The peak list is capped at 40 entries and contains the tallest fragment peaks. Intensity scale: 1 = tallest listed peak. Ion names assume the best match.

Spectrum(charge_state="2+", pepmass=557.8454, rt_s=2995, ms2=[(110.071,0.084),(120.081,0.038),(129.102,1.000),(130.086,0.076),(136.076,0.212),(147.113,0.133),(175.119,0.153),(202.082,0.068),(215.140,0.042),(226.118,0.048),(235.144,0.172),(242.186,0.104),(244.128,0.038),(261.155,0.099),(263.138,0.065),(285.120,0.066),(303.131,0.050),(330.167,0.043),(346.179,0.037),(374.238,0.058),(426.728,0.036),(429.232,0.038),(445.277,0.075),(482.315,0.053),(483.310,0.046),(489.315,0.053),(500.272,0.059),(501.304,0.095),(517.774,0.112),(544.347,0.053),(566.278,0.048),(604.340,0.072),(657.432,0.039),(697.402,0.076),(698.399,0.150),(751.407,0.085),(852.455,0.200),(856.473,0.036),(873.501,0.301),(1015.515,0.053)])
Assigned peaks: y(1)-H2O at 129.102, y(1)-NH3 at 130.086, y(1) at 147.113, b(2) at 242.186, y(2)-NH3 at 244.128, y(2) at 261.155, int SEI at 330.167, y(3) at 374.238, int SEIV at 429.232, y(4) at 445.277, y(9) 2+ at 501.304, y(5) at 544.347, y(6) at 657.432, y(8)-NH3 at 856.473, y(8) at 873.501
Assignment: LKSEIVALNK
Confidence in the match: near certain, 99%
Mods: none; Chemical formula: C50H91N13O15; Calculated monoisotopic mass: 1113.6758 Da; Error: +0.4 ppm; Matched intensity: 51%; Bonds covered: 8 of 9; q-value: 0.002; Observed mass: 1113.676 Da

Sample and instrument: Species in the dataset: Mus musculus and Rattus norvegicus. Recorded for this sample: material: brain membrane fraction; treatment: none (input membranes); method: Q Exactive HF-X, HCD top25. The proteins had been digested by trypsin. Peptides were fragmented with HCD.